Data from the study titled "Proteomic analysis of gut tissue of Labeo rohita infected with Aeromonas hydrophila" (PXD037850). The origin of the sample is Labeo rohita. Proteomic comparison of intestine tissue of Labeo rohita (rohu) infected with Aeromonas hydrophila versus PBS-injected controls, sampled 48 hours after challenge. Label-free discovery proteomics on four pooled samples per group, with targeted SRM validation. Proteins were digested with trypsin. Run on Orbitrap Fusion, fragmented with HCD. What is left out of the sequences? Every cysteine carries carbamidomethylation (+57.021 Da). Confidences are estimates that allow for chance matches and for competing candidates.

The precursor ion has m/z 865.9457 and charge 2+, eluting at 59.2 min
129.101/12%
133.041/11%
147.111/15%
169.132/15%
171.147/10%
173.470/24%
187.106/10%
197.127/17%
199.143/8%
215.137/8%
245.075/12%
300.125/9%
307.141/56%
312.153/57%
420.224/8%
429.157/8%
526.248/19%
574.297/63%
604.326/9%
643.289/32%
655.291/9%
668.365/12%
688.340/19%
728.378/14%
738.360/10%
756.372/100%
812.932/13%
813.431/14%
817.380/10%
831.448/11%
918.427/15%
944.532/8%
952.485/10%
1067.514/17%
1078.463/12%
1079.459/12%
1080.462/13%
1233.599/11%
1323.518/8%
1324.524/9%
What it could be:
- VVNGQCEININ(+0.98)GATLK 0.75
Peak labels: 129.101 is y1-H2O, 133.041 is immonium C(cam), 147.111 is y1, 171.147 is a2, 199.143 is b2, 604.326 is y6, 813.431 is y8-H2O, 831.448 is y8, 944.532 is y9, 1233.599 is y11